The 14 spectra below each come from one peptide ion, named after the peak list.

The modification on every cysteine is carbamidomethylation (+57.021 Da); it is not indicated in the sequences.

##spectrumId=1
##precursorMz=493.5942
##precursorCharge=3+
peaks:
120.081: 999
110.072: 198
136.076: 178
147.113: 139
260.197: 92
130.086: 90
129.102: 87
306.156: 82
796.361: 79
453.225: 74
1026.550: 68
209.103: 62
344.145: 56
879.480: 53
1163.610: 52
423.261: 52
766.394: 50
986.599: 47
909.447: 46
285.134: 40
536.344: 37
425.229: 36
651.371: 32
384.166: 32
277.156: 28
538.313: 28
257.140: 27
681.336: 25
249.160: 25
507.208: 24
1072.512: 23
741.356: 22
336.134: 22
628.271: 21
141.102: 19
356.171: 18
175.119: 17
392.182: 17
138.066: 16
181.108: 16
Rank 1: FPAHFLDDLYLK, probability 0.99
Modifications: none
Chemical formula: C73H103N15O18
Share of listed intensity explained: 88%
Observed mass: 1477.761 Da
Identified fragments:
- 147.113: y1
- 260.197: y2
- 423.261: y3
- 536.344: y4
- 651.371: y5
- 766.394: y6
- 879.480: y7
- 1026.550: y8
- 1163.610: y9
- 453.225: b4
- 129.102: y1-H2O
- 130.086: y1-NH3
- 425.229: a4
- 181.108: internal AH-CO
- 209.103: internal AH
- 249.160: internal LY-CO
- 257.140: internal HF-CO
- 277.156: internal LY
- 285.134: internal HF
- 306.156: internal PAH
- 344.145: internal LDD
- 356.171: internal AHF
- 392.182: internal DLY
- 507.208: internal DDLY
- 681.336: internal PAHFLD
- 110.072: immonium H
- 120.081: immonium F
- 136.076: immonium Y

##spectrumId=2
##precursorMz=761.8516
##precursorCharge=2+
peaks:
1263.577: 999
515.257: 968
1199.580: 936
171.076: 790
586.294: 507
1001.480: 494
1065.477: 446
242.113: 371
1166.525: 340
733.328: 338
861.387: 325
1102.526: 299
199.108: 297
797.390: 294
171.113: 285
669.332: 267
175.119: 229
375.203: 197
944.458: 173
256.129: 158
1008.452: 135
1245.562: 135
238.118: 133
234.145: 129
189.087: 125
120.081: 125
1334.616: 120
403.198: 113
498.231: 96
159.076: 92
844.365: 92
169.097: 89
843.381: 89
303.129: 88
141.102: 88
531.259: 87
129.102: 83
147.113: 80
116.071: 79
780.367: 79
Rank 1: STAPTGFQM[+15.9949]APGGER, probability 0.99
Modifications: oxidation on M9
Chemical formula: C63H99N19O23S
Share of listed intensity explained: 93%
Observed mass: 1521.689 Da
Identified fragments:
- 175.119: y1
- 515.257: y5
- 586.294: y6
- 733.328: y7
- 861.387: y8
- 1065.477: y10
- 1166.525: y11
- 1263.577: y12
- 1334.616: y13
- 189.087: b2
- 1008.452: b10
- 498.231: y5-NH3
- 669.332: y7-CH4SO
- 797.390: y8-CH4SO
- 843.381: y8-H2O
- 844.365: y8-NH3
- 944.458: y9-CH4SO
- 1001.480: y10-CH4SO
- 1102.526: y11-CH4SO
- 1199.580: y12-CH4SO
- 1245.562: y12-H2O
- 171.076: b2-H2O
- 242.113: b3-H2O
- 141.102: internal AP-CO
- 159.076: internal TG
- 169.097: internal AP
- 171.113: internal PT-CO
- 199.108: internal PT
- 238.118: internal PTG-H2O
- 256.129: internal PTG
- 403.198: internal PTGF
- 531.259: internal PTGFQ
- 120.081: immonium F

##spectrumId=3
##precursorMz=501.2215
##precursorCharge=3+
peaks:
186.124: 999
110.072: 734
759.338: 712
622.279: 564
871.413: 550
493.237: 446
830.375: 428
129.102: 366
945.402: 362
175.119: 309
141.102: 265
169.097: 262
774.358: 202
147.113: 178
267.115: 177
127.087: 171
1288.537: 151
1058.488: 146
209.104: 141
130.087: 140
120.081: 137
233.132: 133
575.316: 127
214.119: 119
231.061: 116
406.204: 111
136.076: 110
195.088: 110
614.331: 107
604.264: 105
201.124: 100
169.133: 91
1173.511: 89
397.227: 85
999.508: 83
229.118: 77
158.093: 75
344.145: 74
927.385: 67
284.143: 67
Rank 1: NVDDLDAHESGSSR, probability 0.99
Modifications: none
Chemical formula: C58H92N20O27
Share of listed intensity explained: 64%
Observed mass: 1500.643 Da
Identified fragments:
- 175.119: y1
- 406.204: y4
- 493.237: y5
- 622.279: y6
- 759.338: y7
- 830.375: y8
- 945.402: y9
- 1058.488: y10
- 1173.511: y11
- 1288.537: y12
- 214.119: b2
- 158.093: y1-NH3
- 604.264: y6-H2O
- 927.385: y9-H2O
- 186.124: a2
- 201.124: internal DL-CO
- 209.104: internal AH
- 229.118: internal DL
- 231.061: internal DD
- 344.145: internal DDL
- 110.072: immonium H

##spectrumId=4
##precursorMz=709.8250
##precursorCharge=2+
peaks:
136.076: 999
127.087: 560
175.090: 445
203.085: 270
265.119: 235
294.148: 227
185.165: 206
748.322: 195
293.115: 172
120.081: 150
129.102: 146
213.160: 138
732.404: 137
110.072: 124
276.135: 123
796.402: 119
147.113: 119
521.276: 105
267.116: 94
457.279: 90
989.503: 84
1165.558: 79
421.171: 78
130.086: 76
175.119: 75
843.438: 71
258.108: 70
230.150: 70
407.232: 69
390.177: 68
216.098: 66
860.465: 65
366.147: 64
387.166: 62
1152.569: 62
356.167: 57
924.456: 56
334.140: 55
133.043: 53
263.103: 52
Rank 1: AMYEQFQNIM[+15.9949]K, probability 0.99
Modifications: oxidation on M10
Chemical formula: C62H95N15O19S2
Share of listed intensity explained: 68%
Observed mass: 1417.635 Da
Identified fragments:
- 147.113: y1
- 294.148: y2
- 407.232: y3
- 521.276: y4
- 796.402: y6
- 924.456: y7
- 203.085: b2
- 366.147: b3
- 129.102: y1-H2O
- 130.086: y1-NH3
- 230.150: y2-CH4SO
- 457.279: y4-CH4SO
- 732.404: y6-CH4SO
- 860.465: y7-CH4SO
- 989.503: y8-CH4SO
- 1152.569: y9-CH4SO
- 175.090: a2
- 258.108: internal EQ
- 265.119: internal YE-CO
- 276.135: internal QF
- 293.115: internal YE
- 390.177: internal FQN
- 421.171: internal YEQ
- 120.081: immonium F
- 136.076: immonium Y

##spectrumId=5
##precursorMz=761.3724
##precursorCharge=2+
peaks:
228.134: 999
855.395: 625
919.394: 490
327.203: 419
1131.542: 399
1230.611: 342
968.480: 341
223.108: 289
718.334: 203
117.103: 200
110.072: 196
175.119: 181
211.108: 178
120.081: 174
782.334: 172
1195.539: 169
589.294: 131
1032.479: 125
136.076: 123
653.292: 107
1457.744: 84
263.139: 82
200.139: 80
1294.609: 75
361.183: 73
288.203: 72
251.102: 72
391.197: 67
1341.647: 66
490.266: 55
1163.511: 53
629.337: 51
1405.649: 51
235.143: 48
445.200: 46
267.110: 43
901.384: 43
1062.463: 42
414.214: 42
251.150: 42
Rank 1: VQVYLHETTM[+15.9949]ER, probability 0.99
Modifications: oxidation on M10
Chemical formula: C65H104N18O22S
Share of listed intensity explained: 83%
Observed mass: 1520.730 Da
Identified fragments:
- 175.119: y1
- 653.292: y5
- 782.334: y6
- 919.394: y7
- 1032.479: y8
- 1195.539: y9
- 1294.609: y10
- 228.134: b2
- 327.203: b3
- 490.266: b4
- 589.294: y5-CH4SO
- 718.334: y6-CH4SO
- 855.395: y7-CH4SO
- 901.384: y7-H2O
- 968.480: y8-CH4SO
- 1131.542: y9-CH4SO
- 1230.611: y10-CH4SO
- 1405.649: y11-NH3
- 211.108: b2-NH3
- 200.139: a2
- 235.143: internal VY-CO
- 251.150: internal LH
- 263.139: internal VY
- 267.110: internal HE
- 391.197: internal QVY
- 414.214: internal YLH
- 110.072: immonium H
- 136.076: immonium Y

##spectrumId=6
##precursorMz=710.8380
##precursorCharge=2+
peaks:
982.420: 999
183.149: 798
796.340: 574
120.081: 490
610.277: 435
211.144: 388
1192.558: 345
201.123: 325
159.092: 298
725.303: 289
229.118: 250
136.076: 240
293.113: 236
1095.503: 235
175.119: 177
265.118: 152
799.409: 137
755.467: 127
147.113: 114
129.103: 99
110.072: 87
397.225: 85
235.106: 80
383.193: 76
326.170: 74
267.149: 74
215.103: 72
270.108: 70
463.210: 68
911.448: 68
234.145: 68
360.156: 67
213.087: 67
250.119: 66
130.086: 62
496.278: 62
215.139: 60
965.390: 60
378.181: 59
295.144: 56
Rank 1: VEPLWADFCGAR, probability 0.99
Modifications: only the fixed ones
Chemical formula: C64H93N17O18S
Share of listed intensity explained: 73%
Observed mass: 1419.661 Da
Identified fragments:
- 175.119: y1
- 463.210: y4
- 610.277: y5
- 725.303: y6
- 796.340: y7
- 982.420: y8
- 1095.503: y9
- 1192.558: y10
- 229.118: b2
- 326.170: b3
- 965.390: y8-NH3
- 201.123: a2
- 183.149: internal PL-CO
- 211.144: internal PL
- 397.225: internal PLW
- 120.081: immonium F
- 159.092: immonium W

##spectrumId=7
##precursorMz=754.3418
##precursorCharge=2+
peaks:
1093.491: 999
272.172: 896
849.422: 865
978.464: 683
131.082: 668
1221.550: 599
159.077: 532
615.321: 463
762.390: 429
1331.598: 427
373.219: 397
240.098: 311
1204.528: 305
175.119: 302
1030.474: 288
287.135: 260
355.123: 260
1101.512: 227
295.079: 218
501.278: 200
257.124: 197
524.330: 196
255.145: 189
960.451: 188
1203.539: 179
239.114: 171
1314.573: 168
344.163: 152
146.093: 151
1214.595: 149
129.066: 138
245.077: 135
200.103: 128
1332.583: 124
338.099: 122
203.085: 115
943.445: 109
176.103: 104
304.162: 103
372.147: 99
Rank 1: SAQQDESFNQTPR, probability 0.99
Modifications: none
Chemical formula: C61H94N20O25
Share of listed intensity explained: 75%
Observed mass: 1506.669 Da
Identified fragments:
- 175.119: y1
- 272.172: y2
- 373.219: y3
- 501.278: y4
- 615.321: y5
- 762.390: y6
- 849.422: y7
- 978.464: y8
- 1093.491: y9
- 1221.550: y10
- 159.077: b2
- 287.135: b3
- 255.145: y2-NH3
- 960.451: y8-H2O
- 1203.539: y10-H2O
- 1204.528: y10-NH3
- 1331.598: y11-H2O
- 1332.583: y11-NH3
- 131.082: a2
- 200.103: internal AQ
- 245.077: internal DE
- 257.124: internal QQ

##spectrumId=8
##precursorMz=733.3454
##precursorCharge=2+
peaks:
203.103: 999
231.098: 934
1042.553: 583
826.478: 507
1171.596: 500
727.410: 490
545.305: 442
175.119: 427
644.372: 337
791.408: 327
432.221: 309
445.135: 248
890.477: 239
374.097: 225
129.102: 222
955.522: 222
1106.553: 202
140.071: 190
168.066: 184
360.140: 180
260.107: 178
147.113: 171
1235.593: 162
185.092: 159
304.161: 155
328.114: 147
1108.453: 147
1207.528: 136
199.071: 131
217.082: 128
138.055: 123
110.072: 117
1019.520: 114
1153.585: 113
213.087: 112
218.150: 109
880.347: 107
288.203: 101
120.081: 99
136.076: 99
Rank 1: TEESEVM[+15.9949]VLQER, probability 0.99
Modifications: oxidation on M7
Chemical formula: C59H100N16O25S
Share of listed intensity explained: 72%
Observed mass: 1464.676 Da
Identified fragments:
- 175.119: y1
- 304.161: y2
- 432.221: y3
- 545.305: y4
- 644.372: y5
- 791.408: y6
- 890.477: y7
- 1019.520: y8
- 1106.553: y9
- 1235.593: y10
- 231.098: b2
- 360.140: b3
- 727.410: y6-CH4SO
- 826.478: y7-CH4SO
- 955.522: y8-CH4SO
- 1042.553: y9-CH4SO
- 1171.596: y10-CH4SO
- 213.087: b2-H2O
- 203.103: a2
- 199.071: internal ES-H2O
- 217.082: internal ES

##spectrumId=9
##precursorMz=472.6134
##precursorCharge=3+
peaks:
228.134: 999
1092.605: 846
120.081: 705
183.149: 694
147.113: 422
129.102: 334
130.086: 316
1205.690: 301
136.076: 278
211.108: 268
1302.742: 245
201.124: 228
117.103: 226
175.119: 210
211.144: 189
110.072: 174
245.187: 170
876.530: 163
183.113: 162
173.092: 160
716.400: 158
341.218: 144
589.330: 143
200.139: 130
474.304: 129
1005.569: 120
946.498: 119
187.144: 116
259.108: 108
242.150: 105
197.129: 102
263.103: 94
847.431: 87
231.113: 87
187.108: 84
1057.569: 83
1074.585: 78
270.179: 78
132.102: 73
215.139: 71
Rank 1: LPISETLRPYVK, probability 0.99
Modifications: none
Chemical formula: C66H110N16O18
Share of listed intensity explained: 43%
Observed mass: 1414.818 Da
Identified fragments:
- 147.113: y1
- 876.530: y7
- 1005.569: y8
- 1092.605: y9
- 1205.690: y10
- 1302.742: y11
- 211.144: b2
- 129.102: y1-H2O
- 130.086: y1-NH3
- 1074.585: y9-H2O
- 183.149: a2
- 136.076: immonium Y

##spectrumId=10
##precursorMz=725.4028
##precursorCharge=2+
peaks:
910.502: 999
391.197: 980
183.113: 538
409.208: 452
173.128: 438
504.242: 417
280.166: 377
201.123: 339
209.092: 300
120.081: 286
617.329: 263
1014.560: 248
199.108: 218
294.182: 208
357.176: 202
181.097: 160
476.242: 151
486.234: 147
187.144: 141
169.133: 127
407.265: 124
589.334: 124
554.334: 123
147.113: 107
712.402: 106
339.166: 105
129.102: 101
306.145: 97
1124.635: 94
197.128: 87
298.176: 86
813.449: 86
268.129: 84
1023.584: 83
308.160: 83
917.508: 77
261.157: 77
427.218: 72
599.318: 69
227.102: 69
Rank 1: EPVTIPTSAFIFK, probability 0.99
Modifications: none
Chemical formula: C70H108N14O19
Share of listed intensity explained: 52%
Observed mass: 1448.791 Da
Identified fragments:
- 147.113: y1
- 294.182: y2
- 407.265: y3
- 554.334: y4
- 712.402: y6
- 813.449: y7
- 910.502: y8
- 1023.584: y9
- 1124.635: y10
- 227.102: b2
- 427.218: b4
- 129.102: y1-H2O
- 209.092: b2-H2O
- 308.160: b3-H2O
- 409.208: b4-H2O
- 199.108: a2
- 298.176: a3
- 306.145: internal SAF
- 357.176: internal PTSA
- 504.242: internal PTSAF
- 617.329: internal PTSAFI
- 120.081: immonium F

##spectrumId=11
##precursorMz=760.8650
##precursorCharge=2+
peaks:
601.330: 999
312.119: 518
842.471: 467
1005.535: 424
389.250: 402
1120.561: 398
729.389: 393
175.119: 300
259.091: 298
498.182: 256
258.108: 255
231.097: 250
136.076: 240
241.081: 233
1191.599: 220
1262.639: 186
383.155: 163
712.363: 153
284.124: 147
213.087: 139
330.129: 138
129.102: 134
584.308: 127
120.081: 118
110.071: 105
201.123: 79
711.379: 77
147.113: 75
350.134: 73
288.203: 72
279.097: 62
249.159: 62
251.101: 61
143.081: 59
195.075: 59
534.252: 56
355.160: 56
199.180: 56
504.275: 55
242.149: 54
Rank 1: EEAADYLQPDTIR, probability 0.99
Modifications: none
Chemical formula: C65H101N17O25
Share of listed intensity explained: 88%
Observed mass: 1519.715 Da
Identified fragments:
- 175.119: y1
- 288.203: y2
- 389.250: y3
- 504.275: y4
- 601.330: y5
- 729.389: y6
- 842.471: y7
- 1005.535: y8
- 1120.561: y9
- 1191.599: y10
- 1262.639: y11
- 259.091: b2
- 330.129: b3
- 584.308: y5-NH3
- 711.379: y6-H2O
- 712.363: y6-NH3
- 241.081: b2-H2O
- 312.119: b3-H2O
- 383.155: b4-H2O
- 498.182: b5-H2O
- 231.097: a2
- 143.081: internal AA
- 213.087: internal PD
- 242.149: internal LQ
- 251.101: internal DY-CO
- 258.108: internal AAD
- 279.097: internal DY
- 350.134: internal ADY
- 136.076: immonium Y

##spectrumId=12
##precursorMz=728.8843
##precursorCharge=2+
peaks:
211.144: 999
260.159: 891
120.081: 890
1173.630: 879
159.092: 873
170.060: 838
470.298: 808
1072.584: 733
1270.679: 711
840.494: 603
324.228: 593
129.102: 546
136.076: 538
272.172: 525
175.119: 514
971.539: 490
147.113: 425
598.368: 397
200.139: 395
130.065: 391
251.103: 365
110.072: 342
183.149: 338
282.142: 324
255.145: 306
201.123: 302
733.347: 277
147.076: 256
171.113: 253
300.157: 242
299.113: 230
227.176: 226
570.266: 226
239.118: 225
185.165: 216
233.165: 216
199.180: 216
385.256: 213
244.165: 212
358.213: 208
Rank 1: WPTTMLENVLPR, probability 0.99
Modifications: none
Chemical formula: C66H105N17O18S
Share of listed intensity explained: 36%
Observed mass: 1455.754 Da
Identified fragments:
- 175.119: y1
- 272.172: y2
- 385.256: y3
- 598.368: y5
- 840.494: y7
- 971.539: y8
- 1072.584: y9
- 1173.630: y10
- 1270.679: y11
- 255.145: y2-NH3
- 300.157: internal PTT
- 159.092: immonium W

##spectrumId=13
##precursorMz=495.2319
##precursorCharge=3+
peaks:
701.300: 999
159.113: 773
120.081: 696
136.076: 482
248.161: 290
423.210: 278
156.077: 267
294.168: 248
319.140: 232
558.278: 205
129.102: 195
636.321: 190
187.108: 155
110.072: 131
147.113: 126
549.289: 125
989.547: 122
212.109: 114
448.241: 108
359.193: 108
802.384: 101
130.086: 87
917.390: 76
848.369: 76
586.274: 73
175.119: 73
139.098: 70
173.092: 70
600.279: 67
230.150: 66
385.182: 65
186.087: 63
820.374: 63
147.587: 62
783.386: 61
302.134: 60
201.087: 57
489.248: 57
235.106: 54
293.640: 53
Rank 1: RHEYDFSTAETK, probability 0.99
Modifications: none
Chemical formula: C64H94N18O23
Share of listed intensity explained: 72%
Observed mass: 1482.674 Da
Identified fragments:
- 147.113: y1
- 248.161: y2
- 448.241: y4
- 549.289: y5
- 636.321: y6
- 783.386: y7
- 294.168: b2
- 147.587: b2++
- 423.210: b3
- 212.109: b3++
- 586.274: b4
- 293.640: b4++
- 701.300: b5
- 848.369: b6
- 129.102: y1-H2O
- 130.086: y1-NH3
- 230.150: y2-H2O
- 359.193: y3-H2O
- 917.390: b7-H2O
- 558.278: a4
- 820.374: a6
- 173.092: internal TA
- 201.087: internal AE
- 235.106: internal FS
- 302.134: internal TAE
- 110.072: immonium H
- 120.081: immonium F
- 136.076: immonium Y

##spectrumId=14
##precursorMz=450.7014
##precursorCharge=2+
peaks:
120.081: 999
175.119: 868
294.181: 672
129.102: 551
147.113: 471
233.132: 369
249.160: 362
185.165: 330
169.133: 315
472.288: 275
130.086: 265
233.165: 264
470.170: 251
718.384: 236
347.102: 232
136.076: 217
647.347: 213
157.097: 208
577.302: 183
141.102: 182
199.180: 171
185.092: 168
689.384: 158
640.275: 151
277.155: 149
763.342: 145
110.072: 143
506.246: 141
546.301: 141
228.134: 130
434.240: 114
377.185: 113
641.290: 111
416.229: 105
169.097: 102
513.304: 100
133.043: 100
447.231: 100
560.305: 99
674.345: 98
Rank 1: M[+15.9949]LCADFK, probability 0.98
Modifications: oxidation on M1
Chemical formula: C38H61N9O12S2
Share of listed intensity explained: 41%
Observed mass: 899.388 Da
Identified fragments:
- 147.113: y1
- 294.181: y2
- 640.275: y5
- 377.185: y6++
- 129.102: y1-H2O
- 130.086: y1-NH3
- 277.155: y2-NH3
- 233.132: a2
- 347.102: internal CAD
- 120.081: immonium F
- 133.043: immonium C(cam)

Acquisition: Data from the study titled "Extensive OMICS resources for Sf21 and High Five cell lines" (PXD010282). The study covers Spodoptera frugiperda and Trichoplusia ni. Proteins were digested with trypsin. Charge deconvolution was applied to those fragments whose charge was readable.